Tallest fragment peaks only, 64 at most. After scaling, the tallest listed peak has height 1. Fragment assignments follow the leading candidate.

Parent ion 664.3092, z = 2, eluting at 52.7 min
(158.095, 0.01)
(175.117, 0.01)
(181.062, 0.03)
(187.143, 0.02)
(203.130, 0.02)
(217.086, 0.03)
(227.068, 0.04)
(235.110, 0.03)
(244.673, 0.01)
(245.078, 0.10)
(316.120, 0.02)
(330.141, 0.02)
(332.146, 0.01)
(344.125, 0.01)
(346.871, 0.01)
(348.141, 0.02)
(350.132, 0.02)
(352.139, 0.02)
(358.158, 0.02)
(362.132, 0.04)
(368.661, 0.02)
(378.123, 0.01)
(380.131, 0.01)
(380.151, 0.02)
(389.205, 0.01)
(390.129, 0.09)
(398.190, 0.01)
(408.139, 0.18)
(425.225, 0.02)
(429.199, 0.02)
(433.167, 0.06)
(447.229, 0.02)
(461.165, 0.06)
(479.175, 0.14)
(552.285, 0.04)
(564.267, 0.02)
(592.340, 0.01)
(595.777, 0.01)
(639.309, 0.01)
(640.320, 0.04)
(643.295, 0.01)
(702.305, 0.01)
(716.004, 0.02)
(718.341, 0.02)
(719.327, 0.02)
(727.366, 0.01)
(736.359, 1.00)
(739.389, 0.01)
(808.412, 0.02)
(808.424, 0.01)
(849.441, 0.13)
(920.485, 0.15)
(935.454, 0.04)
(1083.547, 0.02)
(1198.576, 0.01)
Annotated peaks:
175.117  y1
552.285  y4
639.309  y5
736.359  y6
849.441  y7
425.225  y7^2
920.485  y8
1083.547  y9
1198.576  y10
245.078  b2
408.139  b3
479.175  b4
158.095  y1-17
718.341  y6-18
719.327  y6-17
227.068  b2-18
390.129  b3-18
461.165  b4-18
380.151  a3
350.132  int(DYA)
Best candidate: EDYALPSYVDR
P(correct): 99%
Modifications: none
Molecular formula: C59H86N14O21
Calculated monoisotopic mass: 1326.6092 Da
Mass error: -4.0 ppm
Explained intensity: 75%
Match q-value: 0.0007
Protein's organism: Rattus norvegicus
Observed mass: 1326.604 Da
Residues the ladder does not order: Y8-D10

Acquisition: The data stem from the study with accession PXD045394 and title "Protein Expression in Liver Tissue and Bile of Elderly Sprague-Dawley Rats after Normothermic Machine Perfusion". Sampled organism(s): Rattus norvegicus. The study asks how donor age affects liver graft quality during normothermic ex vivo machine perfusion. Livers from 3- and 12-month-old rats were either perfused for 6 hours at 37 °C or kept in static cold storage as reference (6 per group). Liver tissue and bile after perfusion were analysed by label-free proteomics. Sample details: strain: Sprague-Dawley; material: liver tissue. enzyme=trypsin. Analysis was carried out on impact II.